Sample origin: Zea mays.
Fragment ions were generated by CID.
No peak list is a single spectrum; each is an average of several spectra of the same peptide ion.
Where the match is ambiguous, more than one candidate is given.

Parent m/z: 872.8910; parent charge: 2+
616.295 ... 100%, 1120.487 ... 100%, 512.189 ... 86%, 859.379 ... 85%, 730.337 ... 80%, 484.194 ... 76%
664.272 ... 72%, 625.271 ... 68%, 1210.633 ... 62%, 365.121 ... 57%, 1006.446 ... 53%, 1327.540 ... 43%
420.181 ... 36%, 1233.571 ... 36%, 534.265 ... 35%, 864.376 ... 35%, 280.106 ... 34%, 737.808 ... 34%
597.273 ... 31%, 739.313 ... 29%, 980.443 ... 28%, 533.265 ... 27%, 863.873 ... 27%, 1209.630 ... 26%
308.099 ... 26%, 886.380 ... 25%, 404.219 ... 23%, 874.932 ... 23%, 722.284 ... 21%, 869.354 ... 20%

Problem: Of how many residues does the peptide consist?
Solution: The peptide is 15 residues long.

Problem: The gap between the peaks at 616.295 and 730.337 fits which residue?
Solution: The gap is 114.042, which matches asparagine (N), residue mass 114.043.

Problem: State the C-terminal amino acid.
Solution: R = arginine.

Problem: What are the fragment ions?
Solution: 280.106 a2, 308.099 b2, 365.121 b3, 404.219 y4, 484.194 a4, 512.189 b4, 597.273 a5, 616.295 y6, 625.271 b5, 722.284 b6-NH3, 730.337 y7, 739.313 b6, 859.379 y8, 863.873 precursor-H2O^2+, 864.376 precursor-H2O^2+ M+1, 869.354 b7-NH3, 886.380 b7, 1006.446 y9, 1120.487 y10, 1233.571 y11

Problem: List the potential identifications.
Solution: C[Carbamidomethyl]FGFINFENPDAASR
Certainty: secure, 99%

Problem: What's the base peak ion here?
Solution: Identity of m/z 616.295: y6 - the last 6 residues (PDAASR), charge 1+.

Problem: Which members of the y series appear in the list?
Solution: y4, y6, y7, y8, y9, y10 and y11.